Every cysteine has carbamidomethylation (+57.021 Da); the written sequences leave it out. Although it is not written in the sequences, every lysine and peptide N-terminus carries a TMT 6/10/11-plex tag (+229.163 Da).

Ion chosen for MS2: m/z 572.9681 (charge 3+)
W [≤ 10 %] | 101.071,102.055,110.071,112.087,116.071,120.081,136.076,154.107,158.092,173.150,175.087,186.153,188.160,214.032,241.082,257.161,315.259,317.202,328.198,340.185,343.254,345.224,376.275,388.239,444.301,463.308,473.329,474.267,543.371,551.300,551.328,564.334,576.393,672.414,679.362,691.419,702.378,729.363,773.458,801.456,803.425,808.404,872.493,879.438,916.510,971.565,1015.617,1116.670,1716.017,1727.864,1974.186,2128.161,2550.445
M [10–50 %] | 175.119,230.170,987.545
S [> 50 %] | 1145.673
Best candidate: SAYQEAM[Oxidation]DISK
Assignment confidence: 90%
Competing matches: n/a
Modifications: oxidation on M7
Molecular formula: C68[13C]8H123N15[15N]2O25S
Protein match: 14-3-3 protein sigma (SFN, P31947)
Location: 149-159
Stretches of unproven order: none
Peak annotations:
230.17 → whole tag
463.31 → y2
376.28 → y1
102.06 → Imm-E
679.36 → b4
551.30 → b3
136.08 → Imm-Y
808.40 → b5
388.24 → b2
691.42 → y4
576.39 → y3
101.07 → Imm-Q
879.44 → b6
317.20 → b1

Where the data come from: The biological material was derived from Homo sapiens. Sample details: material: esophageal biopsy; multiplexed: Barrett's esophagus, paired adjacent normal and non-Barrett's control biopsies. Digestion protease: trypsin. Instrument | Q Exactive HF-X. The peak lists were processed by MaxQuant, which moves fragments of known charge to their 1+ m/z.